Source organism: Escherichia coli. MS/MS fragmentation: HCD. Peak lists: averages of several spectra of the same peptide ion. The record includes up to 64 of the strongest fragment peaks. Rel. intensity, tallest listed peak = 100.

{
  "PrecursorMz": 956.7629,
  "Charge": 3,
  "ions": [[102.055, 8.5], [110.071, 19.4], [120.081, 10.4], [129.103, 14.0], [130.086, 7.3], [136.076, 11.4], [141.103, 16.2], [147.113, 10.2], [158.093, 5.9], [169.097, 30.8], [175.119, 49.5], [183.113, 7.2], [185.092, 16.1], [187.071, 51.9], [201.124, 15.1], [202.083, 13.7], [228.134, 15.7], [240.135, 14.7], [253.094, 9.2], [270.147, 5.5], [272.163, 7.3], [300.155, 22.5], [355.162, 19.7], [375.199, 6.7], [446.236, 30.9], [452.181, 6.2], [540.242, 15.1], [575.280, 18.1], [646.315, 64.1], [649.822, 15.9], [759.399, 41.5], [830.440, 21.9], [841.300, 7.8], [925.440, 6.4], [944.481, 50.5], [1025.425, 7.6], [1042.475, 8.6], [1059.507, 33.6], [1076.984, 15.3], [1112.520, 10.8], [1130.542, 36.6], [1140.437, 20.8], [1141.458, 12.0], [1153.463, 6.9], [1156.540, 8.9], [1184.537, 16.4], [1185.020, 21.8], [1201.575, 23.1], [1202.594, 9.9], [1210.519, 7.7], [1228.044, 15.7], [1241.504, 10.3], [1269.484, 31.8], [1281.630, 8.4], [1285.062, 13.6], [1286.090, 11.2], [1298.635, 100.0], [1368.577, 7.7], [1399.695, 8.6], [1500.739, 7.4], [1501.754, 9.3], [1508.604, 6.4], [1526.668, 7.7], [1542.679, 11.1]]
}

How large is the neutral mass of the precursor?
2867.267 Da, which is the difference m/z − 1.00728 multiplied by 3.

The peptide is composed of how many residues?
The peptide has 29 residues.

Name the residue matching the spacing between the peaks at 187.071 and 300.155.
The separation is 113.084, consistent with leucine or isoleucine (L/I) at residue mass 113.084.

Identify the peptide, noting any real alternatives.
DALNSGSAGTEDEVTTPAADNAIAEAAER and a sodium ion in place of a proton (+21.982 Da), position not fixed by the fragments
Conf.: 99%

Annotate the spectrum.
102.055  immonium E
141.103  internal-PA-CO
158.093  y1-NH3
169.097  internal-PA
175.119  y1
183.113  internal-VT-H2O
187.071  b2
201.124  internal-VT
202.083  internal-NS
228.134  internal-LN
240.135  internal-PAA
270.147  internal-TPA
272.163  a3
300.155  b3
355.162  internal-PAAD
375.199  y3
446.236  y4
540.242  b6-H2O
575.280  y5
646.315  y6
649.822  y13++
759.399  y7
830.440  y8
944.481  y9
1042.475  y10-NH3
1059.507  y10
1076.984  y21++
1130.542  y11
1140.437  b12
1141.458  b12 isotope
1184.537  y24++
1185.020  y24++ isotope
1201.575  y12
1202.594  y12 isotope
1228.044  y25++
1241.504  a13
1269.484  b13
1285.062  y26++
1298.635  y13
1399.695  y14
1500.739  y15
1501.754  y15 isotope

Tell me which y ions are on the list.
y1, y3, y4, y5, y6, y7, y8, y9, y10, y11, y12, y13, y14, y15, y21, y24, y25 and y26.